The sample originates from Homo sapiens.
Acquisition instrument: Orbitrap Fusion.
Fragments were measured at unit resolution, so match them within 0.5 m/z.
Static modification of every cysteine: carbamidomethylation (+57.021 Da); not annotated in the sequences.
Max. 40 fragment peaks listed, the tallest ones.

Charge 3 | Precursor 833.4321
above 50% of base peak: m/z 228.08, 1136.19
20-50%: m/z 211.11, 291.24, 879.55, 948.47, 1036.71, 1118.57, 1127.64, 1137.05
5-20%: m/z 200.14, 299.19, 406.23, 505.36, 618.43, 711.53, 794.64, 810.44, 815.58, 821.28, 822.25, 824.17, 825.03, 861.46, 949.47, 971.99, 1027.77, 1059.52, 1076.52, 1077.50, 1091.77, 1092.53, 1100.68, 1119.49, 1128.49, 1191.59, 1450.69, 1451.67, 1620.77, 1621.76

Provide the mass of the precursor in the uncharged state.
2497.274 Da, the result of (m/z minus 1.00728) times 3.

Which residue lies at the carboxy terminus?
Lysine, i.e. K.

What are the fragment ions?
- 291.24: y2 +K(+8.01)K(+8.01)
- 406.23: y3 +D
- 505.36: y4 +V
- 618.43: y5 +L
- 861.46: y7 +NE
- 948.47: y8 +S
- 1076.52: y9 +Q
- 1450.69: y13
- 1620.77: y15 +GL
- 879.55: y16^2 +H
- 971.99: y18^2 +NA
- 1036.71: y19^2 +E
- 1100.68: y20^2 +Q
- 1136.19: y21^2 +A
- 228.08: b2 +VQ
- 299.19: b3 +A
- 1059.52: y9-17
- 1091.77: y20-18^2
- 211.11: b2-17
- 810.44: b16-18^2
- 200.14: a2
- 1191.59: y22-17^2 or y22-18^2
- 949.47: y8 iso1
- 1077.50: y9 iso1
- 1451.67: y13 iso1
- 1621.76: y15 iso1

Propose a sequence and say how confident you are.
VQAQENAHGLSSSLQSNELVDK(+8.01)K(+8.01)
Conf.: 0.99

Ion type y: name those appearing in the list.
y2, y3, y4, y5, y7, y8, y9, y13, y15, y16, y18, y19, y20 and y21.